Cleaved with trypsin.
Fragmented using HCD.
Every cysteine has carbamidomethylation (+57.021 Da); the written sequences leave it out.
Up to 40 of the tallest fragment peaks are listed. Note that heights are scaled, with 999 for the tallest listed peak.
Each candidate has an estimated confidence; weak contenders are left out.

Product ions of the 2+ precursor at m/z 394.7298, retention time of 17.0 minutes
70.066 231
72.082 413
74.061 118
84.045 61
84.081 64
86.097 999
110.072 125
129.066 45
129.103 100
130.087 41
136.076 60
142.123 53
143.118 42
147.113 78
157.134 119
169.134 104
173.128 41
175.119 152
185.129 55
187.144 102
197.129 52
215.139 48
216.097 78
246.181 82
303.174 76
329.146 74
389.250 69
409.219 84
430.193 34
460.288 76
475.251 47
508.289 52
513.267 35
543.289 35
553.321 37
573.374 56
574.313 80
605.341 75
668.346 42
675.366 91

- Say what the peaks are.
  y1: 147.113
y2: 246.181
y4: 475.251
y6: 675.366
b2: 215.139
y1-H2O: 129.103
y1-NH3: 130.087
b2-H2O: 197.129
a2: 187.144
VND internal: 329.146
TVND internal: 430.193
Imm-V: 72.082
Imm-T: 74.061
Imm-K-NH3: 84.081
Imm-L/I: 86.097

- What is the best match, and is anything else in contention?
  LTVNDVK (secure)

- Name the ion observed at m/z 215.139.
  The peak at m/z 215.139 is assigned to b2, which represents the first 2 residues (LT), charge 1+.

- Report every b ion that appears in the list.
  b2.

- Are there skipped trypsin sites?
  None.